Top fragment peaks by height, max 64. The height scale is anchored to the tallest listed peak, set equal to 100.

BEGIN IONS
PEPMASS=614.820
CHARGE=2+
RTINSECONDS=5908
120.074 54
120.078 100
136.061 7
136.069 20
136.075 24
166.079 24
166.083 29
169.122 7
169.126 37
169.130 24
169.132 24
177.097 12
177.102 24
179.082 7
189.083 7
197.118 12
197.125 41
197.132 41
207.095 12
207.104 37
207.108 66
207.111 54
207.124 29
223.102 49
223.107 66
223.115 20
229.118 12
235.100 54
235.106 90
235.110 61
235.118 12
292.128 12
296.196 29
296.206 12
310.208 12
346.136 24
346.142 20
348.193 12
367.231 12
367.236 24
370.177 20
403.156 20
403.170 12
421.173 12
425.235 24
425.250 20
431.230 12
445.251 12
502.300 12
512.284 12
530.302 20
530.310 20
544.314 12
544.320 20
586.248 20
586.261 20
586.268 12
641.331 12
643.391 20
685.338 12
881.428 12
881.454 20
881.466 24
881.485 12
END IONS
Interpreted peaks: 223.107: y2; 370.177: y3; 586.248: y5; 881.428: y8; 235.106: b2; 348.193: b3; 445.251: b4; 544.314: b5; 643.391: b6; 207.111: a2; 292.128: int(SFG); 296.196: int(PVV); 421.173: int(ESFG); 136.075: immonium Y
Proposed peptides:
  AYLPVVESFGF | confident
Modifications: none | Explained intensity: 25% | Bond coverage: 7 of 10 | Observed mass: 1227.625 Da | Cleavage: one end was not made by the enzyme | Stretches of unproven order: A1-Y2, E7-S8, G10-F11

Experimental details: The sample was prepared from Chlamydomonas reinhardtii. The sample was digested using trypsin. Source instrument: TripleTOF 5600.